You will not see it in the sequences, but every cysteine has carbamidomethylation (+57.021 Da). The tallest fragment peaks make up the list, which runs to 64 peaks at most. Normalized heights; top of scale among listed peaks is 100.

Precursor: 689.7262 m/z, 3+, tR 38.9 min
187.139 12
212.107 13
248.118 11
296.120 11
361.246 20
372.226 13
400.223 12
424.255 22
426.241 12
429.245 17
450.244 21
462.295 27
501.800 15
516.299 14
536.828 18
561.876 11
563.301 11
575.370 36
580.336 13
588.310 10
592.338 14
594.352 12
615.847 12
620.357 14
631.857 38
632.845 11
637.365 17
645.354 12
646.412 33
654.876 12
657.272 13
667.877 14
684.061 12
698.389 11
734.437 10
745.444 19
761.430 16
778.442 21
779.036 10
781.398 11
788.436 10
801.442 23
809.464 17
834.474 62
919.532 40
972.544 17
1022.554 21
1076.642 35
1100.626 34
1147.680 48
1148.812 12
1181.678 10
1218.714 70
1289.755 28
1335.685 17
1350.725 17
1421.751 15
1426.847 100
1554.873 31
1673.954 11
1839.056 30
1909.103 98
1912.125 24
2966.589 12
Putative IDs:
1) ASAGLLGAHAAAIT[Dehydrated]AYALTLTK (confidence 0.85)
Mods: dehydration on T14
Chemical formula: C94H155N25O27
Precursor mass error: +2.1 ppm
Matched intensity: 42%
Residues whose order the peaks leave open: A1-S2, G4-L5, G7-H9, I13-Y16, L20-K22
Ion assignments: 361.25 y(3); 462.30 y(4); 575.37 y(5); 646.41 y(6); 1076.64 y(10); 1147.68 y(11); 1218.71 y(12); 1289.76 y(13); 1554.87 y(16); 834.47 y(17)(2+); 919.53 y(19)(2+); 1909.10 y(20); 400.22 b(5); 1421.75 b(16); 212.11 b(3)-H2O; 372.23 a(5); 684.06 precursor-NH3(3+)

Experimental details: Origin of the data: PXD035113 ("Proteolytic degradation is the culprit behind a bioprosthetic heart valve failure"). The sample material stems from Homo sapiens. The peptides result from digestion with trypsin. Analysis was carried out on maXis.